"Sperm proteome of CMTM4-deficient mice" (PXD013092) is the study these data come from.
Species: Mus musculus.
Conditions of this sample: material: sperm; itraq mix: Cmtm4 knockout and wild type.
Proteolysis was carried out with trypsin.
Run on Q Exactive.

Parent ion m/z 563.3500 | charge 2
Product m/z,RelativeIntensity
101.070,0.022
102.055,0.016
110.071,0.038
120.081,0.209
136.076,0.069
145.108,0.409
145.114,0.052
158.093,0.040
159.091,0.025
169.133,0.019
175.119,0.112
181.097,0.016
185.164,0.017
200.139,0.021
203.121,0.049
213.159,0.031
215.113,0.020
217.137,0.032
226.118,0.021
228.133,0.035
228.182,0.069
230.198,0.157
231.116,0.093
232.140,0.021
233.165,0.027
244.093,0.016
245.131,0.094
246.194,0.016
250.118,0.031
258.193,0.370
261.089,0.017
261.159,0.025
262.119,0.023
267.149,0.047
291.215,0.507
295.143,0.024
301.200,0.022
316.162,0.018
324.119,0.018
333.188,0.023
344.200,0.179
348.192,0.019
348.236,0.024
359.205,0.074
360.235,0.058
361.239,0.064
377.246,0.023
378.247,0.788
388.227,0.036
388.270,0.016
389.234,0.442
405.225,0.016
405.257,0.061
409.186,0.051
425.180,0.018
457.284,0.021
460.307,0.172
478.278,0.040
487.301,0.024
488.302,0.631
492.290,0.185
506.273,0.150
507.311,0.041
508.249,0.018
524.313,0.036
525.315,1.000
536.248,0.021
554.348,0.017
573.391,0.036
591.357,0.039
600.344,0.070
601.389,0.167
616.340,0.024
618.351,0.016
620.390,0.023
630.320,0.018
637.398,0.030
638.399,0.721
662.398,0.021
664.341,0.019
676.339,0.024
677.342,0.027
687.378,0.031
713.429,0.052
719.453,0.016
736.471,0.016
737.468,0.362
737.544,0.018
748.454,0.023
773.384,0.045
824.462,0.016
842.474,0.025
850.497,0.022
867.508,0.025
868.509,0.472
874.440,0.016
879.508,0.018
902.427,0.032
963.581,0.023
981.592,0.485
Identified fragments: y1 = 291.215 | y2 = 378.247 | y3 = 525.315 | y4 = 638.399 | y5 = 737.468 | y6 = 868.509 | b1 = 258.193 | b2 = 389.234 | b3 = 488.302 | b4 = 601.389 | b5 = 748.454 | y2-H2O = 360.235 | y4-H2O = 620.390 | y5-H2O = 719.453 | y6-H2O = 850.497 | a1 = 230.198 | a2 = 361.239 | a3 = 460.307 | a4 = 573.391 | precursor-H2O++ = 554.348 | internal VI-CO = 185.164 | internal MV-CO = 203.121 | internal VI = 213.159 | internal MV = 231.116 | internal IF-CO = 233.165 | internal IF = 261.159 | internal MVI = 344.200 | internal IFS = 348.192 | immonium F = 120.081 | intact tag = 145.108
Proposed peptides:
  [iTRAQ4plex]-LMVIFSK[iTRAQ4plex], 0.99
Formula: C48[13C]6H92N10[15N]2O11S | Monoisotopic mass: 1124.6871 Da | Explained intensity: 71% | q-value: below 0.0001 | Measured neutral mass: 1124.685 Da | Order taken from the database: none